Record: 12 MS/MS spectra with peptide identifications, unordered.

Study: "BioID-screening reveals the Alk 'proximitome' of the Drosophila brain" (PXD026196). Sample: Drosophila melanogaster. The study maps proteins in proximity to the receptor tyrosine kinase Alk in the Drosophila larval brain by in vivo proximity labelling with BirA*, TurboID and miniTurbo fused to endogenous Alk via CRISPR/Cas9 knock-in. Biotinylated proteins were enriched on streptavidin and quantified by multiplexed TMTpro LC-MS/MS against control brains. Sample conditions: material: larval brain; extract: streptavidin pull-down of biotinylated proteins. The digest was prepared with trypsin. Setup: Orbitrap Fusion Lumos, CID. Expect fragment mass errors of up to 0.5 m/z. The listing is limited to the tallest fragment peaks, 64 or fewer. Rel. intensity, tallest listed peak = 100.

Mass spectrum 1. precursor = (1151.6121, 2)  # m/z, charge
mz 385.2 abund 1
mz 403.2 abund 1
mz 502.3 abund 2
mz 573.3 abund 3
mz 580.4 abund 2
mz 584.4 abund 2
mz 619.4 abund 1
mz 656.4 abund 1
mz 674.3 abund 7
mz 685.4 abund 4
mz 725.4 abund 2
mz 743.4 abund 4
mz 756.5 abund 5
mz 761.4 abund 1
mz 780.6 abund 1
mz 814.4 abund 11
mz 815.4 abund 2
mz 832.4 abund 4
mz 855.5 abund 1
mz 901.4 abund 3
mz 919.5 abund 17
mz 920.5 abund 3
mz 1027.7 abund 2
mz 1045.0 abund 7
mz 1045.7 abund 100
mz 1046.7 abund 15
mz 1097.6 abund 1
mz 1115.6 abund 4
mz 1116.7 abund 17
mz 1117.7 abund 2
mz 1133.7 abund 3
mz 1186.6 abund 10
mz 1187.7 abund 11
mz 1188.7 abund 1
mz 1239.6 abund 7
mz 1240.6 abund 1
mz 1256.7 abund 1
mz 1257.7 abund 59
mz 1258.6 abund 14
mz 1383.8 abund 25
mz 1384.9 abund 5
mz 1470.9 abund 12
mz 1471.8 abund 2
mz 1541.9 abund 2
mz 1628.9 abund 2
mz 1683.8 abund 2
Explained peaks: 580.4 [y2], 780.6 [y4], 1045.7 [y7], 1116.7 [y8], 1187.7 [y9], 1383.8 [y11], 1470.9 [y12], 403.2 [b4], 502.3 [b5], 573.3 [b6], 674.3 [b7], 832.4 [b9], 919.5 [b10], 1115.6 [b12], 1186.6 [b13], 1257.7 [b14], 1027.7 [y7-H2O], 385.2 [b4-H2O], 656.4 [b7-H2O], 743.4 [b8-H2O], 814.4 [b9-H2O], 901.4 [b10-H2O], 1097.6 [b12-H2O], 1239.6 [b14-H2O], 815.4 [b9-H2O M+1], 920.5 [b10 M+1], 1046.7 [y7 M+1], 1117.7 [y8 M+1], 1188.7 [y9 M+1], 1258.6 [b14 M+1], 1384.9 [y11 M+1], 1471.8 [y12 M+1]
Best candidate: [Acetyl]-SDSAVATSASPVAAPPATVEK[TMTpro]
Estimated confidence: 99%
Other contenders: none in contention
Elemental formula: C93[13C]7H165N23[15N]2O36; Calculated mass: 2301.2025 Da; Explained intensity: 91%; Cleavages seen: 11 of 20

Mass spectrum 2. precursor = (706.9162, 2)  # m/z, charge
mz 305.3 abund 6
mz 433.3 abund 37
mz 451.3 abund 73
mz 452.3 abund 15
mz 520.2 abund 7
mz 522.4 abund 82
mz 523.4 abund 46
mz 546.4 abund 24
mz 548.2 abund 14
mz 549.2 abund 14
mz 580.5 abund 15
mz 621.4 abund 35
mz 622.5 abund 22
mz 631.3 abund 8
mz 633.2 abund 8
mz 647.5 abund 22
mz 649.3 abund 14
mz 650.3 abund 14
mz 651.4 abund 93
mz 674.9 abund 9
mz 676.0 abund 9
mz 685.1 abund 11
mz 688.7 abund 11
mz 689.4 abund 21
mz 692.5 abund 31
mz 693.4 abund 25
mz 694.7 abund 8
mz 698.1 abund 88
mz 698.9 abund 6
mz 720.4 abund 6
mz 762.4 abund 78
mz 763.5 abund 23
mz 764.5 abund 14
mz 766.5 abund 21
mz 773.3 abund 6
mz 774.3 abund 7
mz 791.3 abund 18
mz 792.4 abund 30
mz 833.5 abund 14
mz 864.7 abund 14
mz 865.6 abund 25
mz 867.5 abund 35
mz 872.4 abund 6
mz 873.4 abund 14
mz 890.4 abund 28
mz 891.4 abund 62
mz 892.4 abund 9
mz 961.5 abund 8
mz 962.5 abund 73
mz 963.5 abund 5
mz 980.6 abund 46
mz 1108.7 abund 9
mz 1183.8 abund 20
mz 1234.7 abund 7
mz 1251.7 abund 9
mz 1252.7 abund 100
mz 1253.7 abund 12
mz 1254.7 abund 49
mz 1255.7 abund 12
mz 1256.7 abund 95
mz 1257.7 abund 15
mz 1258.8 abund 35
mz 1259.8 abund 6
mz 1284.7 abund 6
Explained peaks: 451.3 [y1], 580.5 [y2], 651.4 [y3], 766.5 [y4], 867.5 [y5], 980.6 [y6], 433.3 [b1], 546.4 [b2], 647.5 [b3], 762.4 [b4], 833.5 [b5], 962.5 [b6], 698.1 [p-H2O^2+], 452.3 [y1 M+1], 763.5 [b4 M+1]
Best candidate: [TMTpro]-QLTDAEK[TMTpro]
Estimated confidence: 98%
Other contenders: none in contention
Elemental formula: C49[13C]14H107N11[15N]4O20; Calculated mass: 1411.8168 Da; Explained intensity: 39%; Cleavages seen: 6 of 6

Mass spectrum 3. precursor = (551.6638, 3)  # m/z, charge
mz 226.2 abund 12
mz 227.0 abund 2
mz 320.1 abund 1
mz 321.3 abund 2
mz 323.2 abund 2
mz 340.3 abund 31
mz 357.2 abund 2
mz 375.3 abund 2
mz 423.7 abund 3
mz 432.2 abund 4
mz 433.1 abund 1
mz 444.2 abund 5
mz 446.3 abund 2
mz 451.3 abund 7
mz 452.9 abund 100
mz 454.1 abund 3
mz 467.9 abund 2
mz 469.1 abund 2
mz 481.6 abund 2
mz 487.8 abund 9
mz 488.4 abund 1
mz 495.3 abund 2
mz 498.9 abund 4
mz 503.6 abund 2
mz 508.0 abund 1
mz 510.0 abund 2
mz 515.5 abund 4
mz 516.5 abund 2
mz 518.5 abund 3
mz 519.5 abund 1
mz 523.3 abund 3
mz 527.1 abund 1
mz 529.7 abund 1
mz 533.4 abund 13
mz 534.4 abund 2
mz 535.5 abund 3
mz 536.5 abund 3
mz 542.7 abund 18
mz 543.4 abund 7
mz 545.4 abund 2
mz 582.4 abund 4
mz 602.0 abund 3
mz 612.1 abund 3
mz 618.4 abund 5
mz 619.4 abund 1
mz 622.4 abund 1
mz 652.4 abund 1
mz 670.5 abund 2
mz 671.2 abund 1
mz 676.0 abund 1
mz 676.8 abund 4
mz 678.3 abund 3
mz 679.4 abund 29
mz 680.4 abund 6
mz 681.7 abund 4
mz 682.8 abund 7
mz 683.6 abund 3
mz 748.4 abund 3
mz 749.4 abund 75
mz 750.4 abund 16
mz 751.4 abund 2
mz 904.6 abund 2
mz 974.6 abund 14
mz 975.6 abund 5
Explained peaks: 451.3 [y1], 226.2 [y1^2+], 582.4 [y2], 679.4 [y3], 340.3 [y3^2+], 452.9 [y5^2+], 518.5 [y6^2+], 618.4 [b3], 749.4 [b4], 974.6 [b6], 487.8 [b6^2+], 619.4 [b3 M+1], 680.4 [y3 M+1], 750.4 [b4 M+1], 975.6 [b6 M+1]
Best candidate: [TMTpro]-SLLMPQPMK[TMTpro]
Estimated confidence: 98%
Other contenders: none in contention
Elemental formula: C62[13C]14H131N13[15N]4O18S2; Calculated mass: 1651.9651 Da; Explained intensity: 68%; Cleavages seen: 5 of 8

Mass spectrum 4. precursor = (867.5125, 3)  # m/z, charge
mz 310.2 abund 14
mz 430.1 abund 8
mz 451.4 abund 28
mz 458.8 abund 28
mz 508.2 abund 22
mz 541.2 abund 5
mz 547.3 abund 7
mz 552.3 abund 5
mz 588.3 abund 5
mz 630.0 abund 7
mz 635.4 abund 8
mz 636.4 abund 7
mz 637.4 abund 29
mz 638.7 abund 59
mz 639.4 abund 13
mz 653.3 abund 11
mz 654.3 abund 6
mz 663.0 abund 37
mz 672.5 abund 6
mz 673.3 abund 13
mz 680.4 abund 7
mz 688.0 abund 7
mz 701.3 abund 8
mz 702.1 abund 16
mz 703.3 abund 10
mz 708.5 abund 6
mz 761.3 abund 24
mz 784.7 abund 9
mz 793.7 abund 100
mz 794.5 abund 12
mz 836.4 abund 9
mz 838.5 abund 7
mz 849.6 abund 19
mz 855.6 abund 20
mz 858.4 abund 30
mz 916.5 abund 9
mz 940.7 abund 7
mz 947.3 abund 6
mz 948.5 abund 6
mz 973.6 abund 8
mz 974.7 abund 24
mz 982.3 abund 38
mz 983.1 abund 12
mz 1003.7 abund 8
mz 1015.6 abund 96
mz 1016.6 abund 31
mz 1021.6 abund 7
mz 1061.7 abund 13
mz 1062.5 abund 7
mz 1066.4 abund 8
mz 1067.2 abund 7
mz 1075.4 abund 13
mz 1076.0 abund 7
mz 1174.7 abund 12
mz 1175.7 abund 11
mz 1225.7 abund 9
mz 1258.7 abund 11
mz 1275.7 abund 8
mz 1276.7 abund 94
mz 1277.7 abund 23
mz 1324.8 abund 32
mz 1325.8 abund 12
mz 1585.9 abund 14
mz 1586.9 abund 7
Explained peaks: 451.4 [y1], 552.3 [y2], 653.3 [y3], 849.6 [y5], 1021.6 [y7], 1276.7 [y10], 638.7 [y10^2+], 1585.9 [y13], 793.7 [y13^2+], 916.5 [b7], 458.8 [b7^2+], 1015.6 [b8], 1225.7 [b10], 1324.8 [b11], 663.0 [b11^2+], 974.7 [b18^2+], 635.4 [y3-H2O], 1003.7 [y7-H2O], 1258.7 [y10-H2O], 630.0 [y10-H2O^2+], 654.3 [y3 M+1], 1016.6 [b8 M+1], 1277.7 [y10 M+1], 1325.8 [b11 M+1], 1586.9 [y13 M+1]
Best candidate: [TMTpro]-VAAIEAGVPIVPGTDGPVTTK[TMTpro]
Estimated confidence: 90%
Other contenders: none in contention
Elemental formula: C105[13C]14H200N24[15N]4O35; Calculated mass: 2599.5082 Da; Explained intensity: 60%; Cleavages seen: 9 of 20

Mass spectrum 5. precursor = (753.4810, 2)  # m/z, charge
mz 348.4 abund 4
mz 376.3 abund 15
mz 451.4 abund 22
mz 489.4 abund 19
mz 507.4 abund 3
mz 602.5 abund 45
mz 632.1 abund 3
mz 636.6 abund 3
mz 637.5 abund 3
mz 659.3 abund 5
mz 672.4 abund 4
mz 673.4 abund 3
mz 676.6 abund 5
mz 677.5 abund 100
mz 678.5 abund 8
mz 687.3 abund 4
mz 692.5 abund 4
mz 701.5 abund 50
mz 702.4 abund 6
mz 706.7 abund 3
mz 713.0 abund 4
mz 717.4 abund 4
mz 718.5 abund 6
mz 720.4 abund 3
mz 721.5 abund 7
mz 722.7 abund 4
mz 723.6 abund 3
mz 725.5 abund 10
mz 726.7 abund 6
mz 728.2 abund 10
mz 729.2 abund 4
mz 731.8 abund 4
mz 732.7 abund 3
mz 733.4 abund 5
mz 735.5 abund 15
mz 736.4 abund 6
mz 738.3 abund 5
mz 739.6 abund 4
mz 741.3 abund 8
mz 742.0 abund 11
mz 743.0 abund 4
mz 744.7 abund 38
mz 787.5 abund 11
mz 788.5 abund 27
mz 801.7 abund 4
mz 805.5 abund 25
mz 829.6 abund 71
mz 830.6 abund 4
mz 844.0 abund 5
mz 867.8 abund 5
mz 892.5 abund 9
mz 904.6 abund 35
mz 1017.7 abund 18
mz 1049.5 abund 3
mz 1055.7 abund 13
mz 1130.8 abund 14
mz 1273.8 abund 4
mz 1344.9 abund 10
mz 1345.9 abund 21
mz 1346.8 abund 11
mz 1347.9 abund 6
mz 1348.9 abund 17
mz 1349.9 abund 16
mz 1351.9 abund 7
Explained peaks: 451.4 [y1], 677.5 [y3], 805.5 [y4], 904.6 [y5], 1017.7 [y6], 1130.8 [y7], 376.3 [b1], 489.4 [b2], 602.5 [b3], 701.5 [b4], 829.6 [b5], 1055.7 [b7], 787.5 [y4-H2O], 788.5 [y4-NH3], 348.4 [a1], 801.7 [a5], 744.7 [p-H2O^2+], 678.5 [y3 M+1], 702.4 [b4 M+1], 830.6 [b5 M+1]
Best candidate: [TMTpro]-ALLVQPEK[TMTpro]
Estimated confidence: 99%
Other contenders: none in contention
Elemental formula: C57[13C]14H122N12[15N]4O18; Calculated mass: 1504.9474 Da; Explained intensity: 65%; Cleavages seen: 6 of 7

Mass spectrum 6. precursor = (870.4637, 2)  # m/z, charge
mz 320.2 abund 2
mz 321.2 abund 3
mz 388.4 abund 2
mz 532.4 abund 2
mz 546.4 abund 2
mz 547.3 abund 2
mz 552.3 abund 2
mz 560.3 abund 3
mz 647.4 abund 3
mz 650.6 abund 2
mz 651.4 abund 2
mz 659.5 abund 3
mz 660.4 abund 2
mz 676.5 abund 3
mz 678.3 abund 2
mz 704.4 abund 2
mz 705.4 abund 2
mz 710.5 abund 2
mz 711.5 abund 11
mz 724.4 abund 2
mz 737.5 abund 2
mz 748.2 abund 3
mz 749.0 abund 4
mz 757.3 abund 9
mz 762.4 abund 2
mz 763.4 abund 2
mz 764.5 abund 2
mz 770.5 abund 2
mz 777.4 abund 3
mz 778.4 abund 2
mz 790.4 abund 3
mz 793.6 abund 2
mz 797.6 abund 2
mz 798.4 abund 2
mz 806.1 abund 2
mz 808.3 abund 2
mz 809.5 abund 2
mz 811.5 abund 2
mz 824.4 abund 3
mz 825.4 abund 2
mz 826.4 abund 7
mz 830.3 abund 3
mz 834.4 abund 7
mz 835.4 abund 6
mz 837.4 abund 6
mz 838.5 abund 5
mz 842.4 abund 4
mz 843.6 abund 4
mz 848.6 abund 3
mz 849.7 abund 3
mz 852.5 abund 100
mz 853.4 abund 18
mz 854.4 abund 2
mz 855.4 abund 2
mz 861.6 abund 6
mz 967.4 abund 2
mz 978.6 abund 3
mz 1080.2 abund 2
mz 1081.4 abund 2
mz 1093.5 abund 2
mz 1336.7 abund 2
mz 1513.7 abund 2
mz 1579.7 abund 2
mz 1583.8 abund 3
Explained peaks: 978.6 [y8], 1093.5 [y9], 1336.7 [y11], 532.4 [b2], 647.4 [b3], 762.4 [b4], 546.4 [y4-H2O], 861.6 [p-H2O^2+]
Best candidate: [TMTpro]-VQDDELTAEFLR
Estimated confidence: 90%
Other contenders: none in contention
Elemental formula: C70[13C]7H123N17[15N]2O26; Calculated mass: 1738.9062 Da; Explained intensity: 7%; Cleavages seen: 4 of 11

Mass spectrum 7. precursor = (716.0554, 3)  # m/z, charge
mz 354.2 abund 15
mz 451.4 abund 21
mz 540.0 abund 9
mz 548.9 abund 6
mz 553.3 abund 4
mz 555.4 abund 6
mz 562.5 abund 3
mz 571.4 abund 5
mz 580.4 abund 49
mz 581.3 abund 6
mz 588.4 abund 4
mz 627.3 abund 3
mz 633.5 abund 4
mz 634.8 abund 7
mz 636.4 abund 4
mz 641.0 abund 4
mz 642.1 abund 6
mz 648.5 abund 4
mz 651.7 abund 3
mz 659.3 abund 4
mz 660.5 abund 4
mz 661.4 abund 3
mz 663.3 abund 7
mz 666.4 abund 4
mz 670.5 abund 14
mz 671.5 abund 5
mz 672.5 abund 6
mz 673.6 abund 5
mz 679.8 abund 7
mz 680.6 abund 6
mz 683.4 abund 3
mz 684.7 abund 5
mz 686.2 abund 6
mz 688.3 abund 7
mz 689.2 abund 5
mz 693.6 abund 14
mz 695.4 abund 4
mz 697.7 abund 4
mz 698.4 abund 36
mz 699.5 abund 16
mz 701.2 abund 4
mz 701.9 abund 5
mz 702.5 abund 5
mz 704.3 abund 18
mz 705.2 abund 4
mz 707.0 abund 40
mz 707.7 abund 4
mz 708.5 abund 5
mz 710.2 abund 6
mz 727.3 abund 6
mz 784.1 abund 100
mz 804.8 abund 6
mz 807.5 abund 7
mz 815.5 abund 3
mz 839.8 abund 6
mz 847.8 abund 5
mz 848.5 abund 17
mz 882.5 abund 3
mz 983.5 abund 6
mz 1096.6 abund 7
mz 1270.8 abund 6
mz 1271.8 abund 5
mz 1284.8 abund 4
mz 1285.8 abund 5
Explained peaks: 451.4 [y1], 580.4 [y2], 693.6 [y3], 807.5 [y4], 882.5 [b5], 983.5 [b6], 1096.6 [b7], 548.9 [b7^2+], 634.8 [b9^2+], 670.5 [b10^2+], 784.1 [b12^2+], 848.5 [b13^2+], 540.0 [b7-H2O^2+], 581.3 [y2 M+1]
Best candidate: [TMTpro]-VTDDFTLGDANIEK[TMTpro]
Estimated confidence: 90%
Other contenders: none in contention
Elemental formula: C82[13C]14H154N18[15N]4O32; Calculated mass: 2145.1451 Da; Explained intensity: 44%; Cleavages seen: 8 of 13

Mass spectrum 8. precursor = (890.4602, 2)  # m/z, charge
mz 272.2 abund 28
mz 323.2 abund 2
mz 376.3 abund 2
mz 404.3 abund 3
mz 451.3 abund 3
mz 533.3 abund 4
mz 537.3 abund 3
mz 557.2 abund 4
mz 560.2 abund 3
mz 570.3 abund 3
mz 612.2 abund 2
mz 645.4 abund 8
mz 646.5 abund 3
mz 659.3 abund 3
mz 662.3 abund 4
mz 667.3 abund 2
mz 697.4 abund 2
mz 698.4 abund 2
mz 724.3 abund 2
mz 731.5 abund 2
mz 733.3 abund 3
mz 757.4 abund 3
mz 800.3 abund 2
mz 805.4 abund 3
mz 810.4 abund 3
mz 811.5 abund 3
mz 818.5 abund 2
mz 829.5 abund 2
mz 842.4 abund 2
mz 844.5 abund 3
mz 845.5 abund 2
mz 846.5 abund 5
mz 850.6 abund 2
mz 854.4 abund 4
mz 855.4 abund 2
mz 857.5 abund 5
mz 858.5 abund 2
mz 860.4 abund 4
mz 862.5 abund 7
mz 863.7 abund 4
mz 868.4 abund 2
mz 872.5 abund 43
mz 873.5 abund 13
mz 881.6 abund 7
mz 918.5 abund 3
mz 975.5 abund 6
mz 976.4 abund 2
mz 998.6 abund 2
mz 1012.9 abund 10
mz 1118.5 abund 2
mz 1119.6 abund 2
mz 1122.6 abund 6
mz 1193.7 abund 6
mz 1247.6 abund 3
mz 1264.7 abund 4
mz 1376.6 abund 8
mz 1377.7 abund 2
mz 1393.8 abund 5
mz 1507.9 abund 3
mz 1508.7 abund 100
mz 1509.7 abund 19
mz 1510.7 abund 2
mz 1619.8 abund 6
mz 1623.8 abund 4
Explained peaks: 272.2 [y2], 805.4 [y7], 918.5 [y8], 1118.5 [y10], 1247.6 [y11], 1376.6 [y12], 404.3 [b1], 533.3 [b2], 662.3 [b3], 733.3 [b4], 862.5 [b5], 975.5 [b6], 1122.6 [b7], 1193.7 [b8], 1264.7 [b9], 1393.8 [b10], 1508.7 [b11], 570.3 [y5-NH3], 844.5 [b5-H2O], 376.3 [a1], 881.6 [p-H2O^2+], 976.4 [b6 M+1], 1377.7 [y12 M+1], 1509.7 [b11 M+1]
Best candidate: [TMTpro]-VEEAELFAAEDPR
Estimated confidence: 99%
Other contenders: none in contention
Elemental formula: C72[13C]7H123N17[15N]2O27; Calculated mass: 1778.9011 Da; Explained intensity: 57%; Cleavages seen: 11 of 12

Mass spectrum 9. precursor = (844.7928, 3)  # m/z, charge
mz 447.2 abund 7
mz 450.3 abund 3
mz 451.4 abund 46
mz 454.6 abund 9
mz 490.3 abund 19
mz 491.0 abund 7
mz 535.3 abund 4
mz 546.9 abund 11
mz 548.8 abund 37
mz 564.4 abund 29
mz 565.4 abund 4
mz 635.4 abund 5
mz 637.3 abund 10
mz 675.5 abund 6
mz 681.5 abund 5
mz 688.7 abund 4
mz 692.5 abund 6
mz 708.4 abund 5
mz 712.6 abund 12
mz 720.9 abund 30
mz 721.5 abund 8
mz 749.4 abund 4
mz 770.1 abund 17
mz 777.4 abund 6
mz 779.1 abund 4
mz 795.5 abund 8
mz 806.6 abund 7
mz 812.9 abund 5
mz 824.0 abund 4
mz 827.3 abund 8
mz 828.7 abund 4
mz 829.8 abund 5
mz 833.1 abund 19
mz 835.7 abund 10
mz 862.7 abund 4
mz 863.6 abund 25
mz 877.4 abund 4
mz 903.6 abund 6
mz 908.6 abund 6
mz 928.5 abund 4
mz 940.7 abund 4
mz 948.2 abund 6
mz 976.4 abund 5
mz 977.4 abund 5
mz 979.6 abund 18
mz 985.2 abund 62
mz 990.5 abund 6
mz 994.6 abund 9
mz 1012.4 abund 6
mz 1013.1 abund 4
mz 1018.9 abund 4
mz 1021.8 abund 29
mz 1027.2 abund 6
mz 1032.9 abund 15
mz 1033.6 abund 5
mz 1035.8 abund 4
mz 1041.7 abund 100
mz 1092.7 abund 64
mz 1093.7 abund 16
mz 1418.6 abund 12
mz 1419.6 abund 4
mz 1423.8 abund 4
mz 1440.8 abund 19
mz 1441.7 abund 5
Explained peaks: 451.4 [y1], 564.4 [y2], 692.5 [y3], 806.6 [y4], 863.6 [y5], 994.6 [y6], 637.3 [y8^2+], 1440.8 [y10], 720.9 [y10^2+], 812.9 [y12^2+], 535.3 [b2], 795.5 [b4], 908.6 [b5], 979.6 [b6], 490.3 [b6^2+], 1092.7 [b7], 546.9 [b7^2+], 770.1 [b11^2+], 835.7 [b12^2+], 985.2 [b15^2+], 1041.7 [b16^2+], 675.5 [y3-NH3], 1423.8 [y10-NH3], 565.4 [y2 M+1], 1093.7 [b7 M+1], 1441.7 [y10 M+1]
Best candidate: [TMTpro]-ETPYLALPADYMGNQLK[TMTpro]
Estimated confidence: 99%
Other contenders: none in contention
Elemental formula: C103[13C]14H184N22[15N]4O33S; Calculated mass: 2531.3591 Da; Explained intensity: 65%; Cleavages seen: 12 of 16

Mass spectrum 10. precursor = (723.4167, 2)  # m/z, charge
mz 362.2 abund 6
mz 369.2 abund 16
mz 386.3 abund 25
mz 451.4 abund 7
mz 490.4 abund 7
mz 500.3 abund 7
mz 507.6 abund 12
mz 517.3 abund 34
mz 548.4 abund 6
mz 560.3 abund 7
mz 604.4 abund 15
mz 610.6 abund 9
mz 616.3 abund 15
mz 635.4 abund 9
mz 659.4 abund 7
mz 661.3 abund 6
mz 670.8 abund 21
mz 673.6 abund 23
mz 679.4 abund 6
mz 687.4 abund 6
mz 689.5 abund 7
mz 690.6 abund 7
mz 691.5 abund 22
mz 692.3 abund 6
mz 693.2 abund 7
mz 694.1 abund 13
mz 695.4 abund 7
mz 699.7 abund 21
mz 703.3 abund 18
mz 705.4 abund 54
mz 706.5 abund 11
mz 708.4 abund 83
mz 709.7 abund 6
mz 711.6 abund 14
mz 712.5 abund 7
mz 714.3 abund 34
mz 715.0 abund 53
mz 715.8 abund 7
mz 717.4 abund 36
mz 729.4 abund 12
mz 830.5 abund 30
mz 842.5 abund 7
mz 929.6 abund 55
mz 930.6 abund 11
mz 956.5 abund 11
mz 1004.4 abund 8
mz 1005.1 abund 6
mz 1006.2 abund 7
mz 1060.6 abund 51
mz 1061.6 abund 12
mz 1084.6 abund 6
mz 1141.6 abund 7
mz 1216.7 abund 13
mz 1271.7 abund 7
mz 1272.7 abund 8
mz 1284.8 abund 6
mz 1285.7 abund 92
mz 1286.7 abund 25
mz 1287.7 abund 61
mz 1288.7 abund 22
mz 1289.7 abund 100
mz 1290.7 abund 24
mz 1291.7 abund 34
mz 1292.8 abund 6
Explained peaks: 386.3 [y3], 517.3 [y4], 616.3 [y5], 729.4 [y6], 842.5 [y7], 956.5 [y8], 1084.6 [y9], 362.2 [b1], 490.4 [b2], 604.4 [b3], 717.4 [b4], 830.5 [b5], 929.6 [b6], 1060.6 [b7], 1271.7 [b9], 369.2 [y3-NH3], 500.3 [y4-NH3], 689.5 [a4], 714.3 [p-H2O^2+], 930.6 [b6 M+1], 1061.6 [b7 M+1]
Best candidate: [TMTpro]-GQNLLVMPNR
Estimated confidence: 99%
Other contenders: none in contention
Elemental formula: C56[13C]7H109N17[15N]2O17S; Calculated mass: 1444.8145 Da; Explained intensity: 32%; Cleavages seen: 8 of 9

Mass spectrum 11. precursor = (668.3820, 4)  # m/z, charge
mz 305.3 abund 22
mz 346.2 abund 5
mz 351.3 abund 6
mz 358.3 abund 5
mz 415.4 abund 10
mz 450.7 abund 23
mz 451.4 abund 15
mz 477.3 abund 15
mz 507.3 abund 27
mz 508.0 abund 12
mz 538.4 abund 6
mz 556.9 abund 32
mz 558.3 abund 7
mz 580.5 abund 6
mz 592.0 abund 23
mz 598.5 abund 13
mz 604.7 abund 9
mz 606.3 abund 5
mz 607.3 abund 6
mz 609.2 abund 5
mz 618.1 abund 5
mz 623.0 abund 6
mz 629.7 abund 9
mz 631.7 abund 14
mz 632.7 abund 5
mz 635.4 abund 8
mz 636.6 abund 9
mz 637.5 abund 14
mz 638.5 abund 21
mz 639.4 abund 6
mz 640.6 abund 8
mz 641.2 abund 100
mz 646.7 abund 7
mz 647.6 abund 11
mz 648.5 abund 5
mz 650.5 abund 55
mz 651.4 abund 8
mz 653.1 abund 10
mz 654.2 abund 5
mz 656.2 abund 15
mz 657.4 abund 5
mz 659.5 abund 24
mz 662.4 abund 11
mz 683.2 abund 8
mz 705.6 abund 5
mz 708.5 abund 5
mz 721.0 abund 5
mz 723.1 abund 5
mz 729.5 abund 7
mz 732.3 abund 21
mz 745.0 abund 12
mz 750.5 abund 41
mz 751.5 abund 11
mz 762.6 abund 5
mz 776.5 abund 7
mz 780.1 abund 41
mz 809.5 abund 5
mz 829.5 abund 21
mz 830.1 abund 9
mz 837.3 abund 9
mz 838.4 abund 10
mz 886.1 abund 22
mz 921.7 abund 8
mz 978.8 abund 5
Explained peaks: 451.4 [y1], 538.4 [y2], 750.5 [y4], 592.0 [y5^2+], 729.5 [y7^2+], 780.1 [y8^2+], 886.1 [y10^2+], 921.7 [y11^2+], 978.8 [y12^2+], 477.3 [b2], 358.3 [b4^2+], 415.4 [b5^2+], 450.7 [b6^2+], 507.3 [b7^2+], 556.9 [b8^2+], 607.3 [b9^2+], 745.0 [b11^2+], 641.2 [b12^3+], 598.5 [b9-H2O^2+], 662.4 [b10-H2O^2+], 635.4 [y3-H2O or b12-H2O^3+], 829.5 [b5 or y9^2+], 751.5 [y4 M+1]
Best candidate: [TMTpro]-GDTHNALVTQFK[TMTpro]PDSK[TMTpro]
Estimated confidence: 99%
Other contenders: none in contention
Elemental formula: C100[13C]21H195N25[15N]6O35; Calculated mass: 2669.4959 Da; Explained intensity: 53%; Cleavages seen: 11 of 15

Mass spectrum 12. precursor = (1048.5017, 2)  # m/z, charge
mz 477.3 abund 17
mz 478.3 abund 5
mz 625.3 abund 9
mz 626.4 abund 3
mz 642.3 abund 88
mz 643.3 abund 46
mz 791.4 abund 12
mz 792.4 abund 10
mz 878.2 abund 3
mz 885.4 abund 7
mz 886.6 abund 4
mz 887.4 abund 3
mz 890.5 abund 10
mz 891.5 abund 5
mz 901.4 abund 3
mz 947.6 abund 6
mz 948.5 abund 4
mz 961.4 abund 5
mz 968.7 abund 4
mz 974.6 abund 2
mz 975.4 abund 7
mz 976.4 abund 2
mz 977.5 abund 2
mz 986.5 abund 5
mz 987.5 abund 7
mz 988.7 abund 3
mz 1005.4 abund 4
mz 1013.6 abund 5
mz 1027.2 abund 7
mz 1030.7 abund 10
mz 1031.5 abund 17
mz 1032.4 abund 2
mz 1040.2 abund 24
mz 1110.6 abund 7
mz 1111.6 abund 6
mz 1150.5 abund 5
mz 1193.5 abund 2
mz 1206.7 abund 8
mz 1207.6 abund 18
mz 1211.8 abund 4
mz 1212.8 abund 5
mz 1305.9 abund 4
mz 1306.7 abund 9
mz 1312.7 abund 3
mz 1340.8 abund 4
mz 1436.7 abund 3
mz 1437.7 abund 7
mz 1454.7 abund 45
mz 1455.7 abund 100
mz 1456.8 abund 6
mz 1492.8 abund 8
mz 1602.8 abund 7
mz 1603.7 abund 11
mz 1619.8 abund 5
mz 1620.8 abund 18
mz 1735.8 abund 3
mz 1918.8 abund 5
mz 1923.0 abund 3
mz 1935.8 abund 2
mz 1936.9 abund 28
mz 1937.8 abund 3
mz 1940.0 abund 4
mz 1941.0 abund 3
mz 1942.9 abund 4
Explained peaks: 642.3 [y6], 885.4 [y9], 986.5 [y10], 1206.7 [y12], 1619.8 [y16], 477.3 [b2], 791.4 [b5], 890.5 [b6], 947.6 [b7], 1110.6 [b8], 1211.8 [b9], 1454.7 [b12], 625.3 [y6-NH3], 1602.8 [y16-NH3], 1193.5 [b9-H2O], 1436.7 [b12-H2O], 1437.7 [b12-NH3], 478.3 [b2 M+1], 626.4 [y6-NH3 M+1], 643.3 [y6 M+1], 886.6 [y9 M+1], 891.5 [b6 M+1], 948.5 [b7 M+1], 1111.6 [b8 M+1]
Best candidate: [TMTpro]-GDQGEVGYTGADGPQGQR
Estimated confidence: 90%
Other contenders: none in contention
Elemental formula: C80[13C]7H135N25[15N]2O33; Calculated mass: 2094.9891 Da; Explained intensity: 46%; Cleavages seen: 7 of 17